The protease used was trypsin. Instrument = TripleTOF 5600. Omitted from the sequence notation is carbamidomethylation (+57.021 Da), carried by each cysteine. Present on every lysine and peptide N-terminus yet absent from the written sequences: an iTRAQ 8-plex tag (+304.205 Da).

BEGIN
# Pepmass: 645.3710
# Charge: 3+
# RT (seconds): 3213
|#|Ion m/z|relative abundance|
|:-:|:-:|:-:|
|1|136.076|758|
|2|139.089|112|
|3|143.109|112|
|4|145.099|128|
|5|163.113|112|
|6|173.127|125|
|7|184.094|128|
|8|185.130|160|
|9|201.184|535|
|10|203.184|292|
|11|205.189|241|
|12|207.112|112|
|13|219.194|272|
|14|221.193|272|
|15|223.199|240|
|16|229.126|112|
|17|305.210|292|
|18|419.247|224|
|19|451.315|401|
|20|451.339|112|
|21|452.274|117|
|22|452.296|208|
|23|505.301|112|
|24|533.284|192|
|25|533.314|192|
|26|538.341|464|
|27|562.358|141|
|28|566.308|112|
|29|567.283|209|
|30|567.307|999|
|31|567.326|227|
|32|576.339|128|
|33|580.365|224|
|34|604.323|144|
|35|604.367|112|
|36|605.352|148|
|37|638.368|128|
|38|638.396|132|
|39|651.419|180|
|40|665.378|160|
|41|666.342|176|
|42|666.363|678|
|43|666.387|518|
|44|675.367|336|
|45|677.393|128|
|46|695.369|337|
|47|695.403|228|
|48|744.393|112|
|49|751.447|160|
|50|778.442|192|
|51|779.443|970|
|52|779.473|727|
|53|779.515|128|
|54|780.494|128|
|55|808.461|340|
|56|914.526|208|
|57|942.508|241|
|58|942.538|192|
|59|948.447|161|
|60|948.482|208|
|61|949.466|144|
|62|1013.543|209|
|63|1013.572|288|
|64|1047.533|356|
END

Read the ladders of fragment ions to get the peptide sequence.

In neutral form, the 3+ precursor at m/z 645.3710 has a mass of 1933.091 Da.

Series: y; read from: C-terminus; start: water plus a proton (19.018):
y1 451.315: +432.297 = K(+304.21)
y2 580.365: +129.050 = E
y3 695.403: +115.038 = D
From the last y ion up to MH+: 1238.70 = an unresolved gap

b series, read from the N-terminus, starting from a proton (1.007):
b1 452.274: +451.267 = F with the terminal +304.21
b2 567.307: +115.033 = D
b3 666.387: +99.080 = V
b4 779.473: +113.086 = L/I
b5 942.538: +163.065 = Y
b6 1013.572: +71.034 = A

Between the cleavages of b 1013.572 and y 695.403, by the precursor mass: 226.13 = an unresolved gap

Reading, N- to C-terminus: FDVLYA<gap 226.13>DEK (unresolved stretches are given as masses). Mass does not tell L from I, so L stands for either.

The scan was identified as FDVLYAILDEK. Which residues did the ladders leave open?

226.13: IL, 226.168 by calculation
Peptide mass: 1933.102 Da (calculated).

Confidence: 0.99
Annotation: y1 at 451.315, y2 at 580.365, y3 at 695.403, y4 at 808.461, b1 at 452.274, b2 at 567.307, b3 at 666.387, b4 at 779.473, b5 at 942.538, b6 at 1013.572, y2-H2O at 562.358, y3-H2O at 677.393, a3 at 638.396, immonium Y at 136.076